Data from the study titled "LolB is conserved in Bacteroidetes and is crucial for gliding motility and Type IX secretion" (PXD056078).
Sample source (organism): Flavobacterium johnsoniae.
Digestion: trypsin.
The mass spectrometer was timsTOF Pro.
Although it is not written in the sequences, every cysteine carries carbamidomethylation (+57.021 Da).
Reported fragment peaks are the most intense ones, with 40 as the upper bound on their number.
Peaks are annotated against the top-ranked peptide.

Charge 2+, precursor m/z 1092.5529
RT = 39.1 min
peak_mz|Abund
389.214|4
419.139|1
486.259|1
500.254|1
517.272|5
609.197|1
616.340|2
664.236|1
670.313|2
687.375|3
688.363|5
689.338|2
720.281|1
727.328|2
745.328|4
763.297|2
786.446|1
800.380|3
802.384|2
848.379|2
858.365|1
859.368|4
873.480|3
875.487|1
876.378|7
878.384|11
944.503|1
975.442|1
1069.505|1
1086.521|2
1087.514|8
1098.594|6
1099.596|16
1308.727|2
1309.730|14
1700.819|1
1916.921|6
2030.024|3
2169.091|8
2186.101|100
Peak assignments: y4 (389.214) | y5 +Q (517.272) | y6 +V (616.340) | y7 +A (687.375) | y8 +V (786.446) | y9 +S (873.480) | y10 +A (944.503) | y12 +PG (1098.594) | y14 +PL (1308.727) | b5 (486.259) | b8 +SDG (745.328) | b9 +M (876.378) | b11 +PL (1086.521) | y5-NH3 (500.254) | b7-H2O (670.313) | b8-H2O (727.328) | b9-H2O (858.365) | a9 (848.379)
Likeliest peptide: GVITDSDGMPLPGASVAVQGGQK (high)
Modifications: none | Molecular formula: C92H154N26O33S | Calculated monoisotopic mass: 2183.0892 Da | Error: +0.9 ppm | Matched intensity: 20% | Backbone bonds with an ion: 11 of 22 | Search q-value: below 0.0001 | Measured neutral mass: 2183.091 Da | Order not shown by the fragments: G1-D5, S6-G8, P10-L11, P12-G13, G20-K23